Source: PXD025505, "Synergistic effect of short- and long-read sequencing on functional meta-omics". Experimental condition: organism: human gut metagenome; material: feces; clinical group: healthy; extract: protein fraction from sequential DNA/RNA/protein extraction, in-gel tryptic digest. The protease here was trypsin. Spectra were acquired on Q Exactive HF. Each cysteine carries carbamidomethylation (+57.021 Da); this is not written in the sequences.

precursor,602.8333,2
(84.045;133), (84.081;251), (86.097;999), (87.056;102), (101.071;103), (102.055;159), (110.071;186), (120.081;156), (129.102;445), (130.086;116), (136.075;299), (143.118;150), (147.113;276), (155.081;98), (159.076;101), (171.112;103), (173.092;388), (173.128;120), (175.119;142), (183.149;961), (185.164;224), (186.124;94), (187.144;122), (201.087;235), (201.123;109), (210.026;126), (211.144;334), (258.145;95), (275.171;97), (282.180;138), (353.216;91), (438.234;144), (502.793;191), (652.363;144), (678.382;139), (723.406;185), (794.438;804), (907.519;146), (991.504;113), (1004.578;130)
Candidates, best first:
- AEPIAATLYQK (prob. 99%)
PTMs: none | Calculated monoisotopic mass: 1203.6499 Da | Bond coverage: 8 of 10 | Residues the ladder does not order: A1-E2, T7-L8
Peak annotations:
immonium L/I	86.10
int(PI-CO)	183.15
y7	794.44
y1-H2O	129.10
a2	173.09
int(PI)	211.14
immonium Y	136.08
y1	147.11
immonium K-NH3	84.08
b2	201.09
y9++	502.79
y6	723.41
immonium E	102.06
y8	907.52
y3	438.23
y5	652.36
int(PIA)	282.18
immonium E-H2O	84.05
y9	1004.58
y1-NH3	130.09
immonium Q	101.07
y2	275.17
y2-NH3	258.15
int(PIAA)	353.22